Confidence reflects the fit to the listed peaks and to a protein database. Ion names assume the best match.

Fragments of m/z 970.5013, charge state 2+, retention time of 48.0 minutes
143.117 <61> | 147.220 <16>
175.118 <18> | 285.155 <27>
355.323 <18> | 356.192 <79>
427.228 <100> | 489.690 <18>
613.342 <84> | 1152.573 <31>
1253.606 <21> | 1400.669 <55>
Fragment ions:
175.12	y1
613.34	y5
1152.57	y10
1253.61	y11
285.16	b2
356.19	b3
427.23	b4
143.12	a1
Best candidate: (cam)-INAAIFTPQAQDPQNVR
Assignment confidence: 70%
Measured neutral mass: 1938.988 Da

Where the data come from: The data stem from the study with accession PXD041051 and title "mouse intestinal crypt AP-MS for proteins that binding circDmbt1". The sample material stems from Mus musculus. Recorded for this sample: material: intestinal crypt protein extract; treatment: circDmbt1 RNA probe pull-down; extract: biotin RNA probe pull-down eluate. The sample was digested using trypsin. Spectra were recorded on Q Exactive using HCD fragmentation.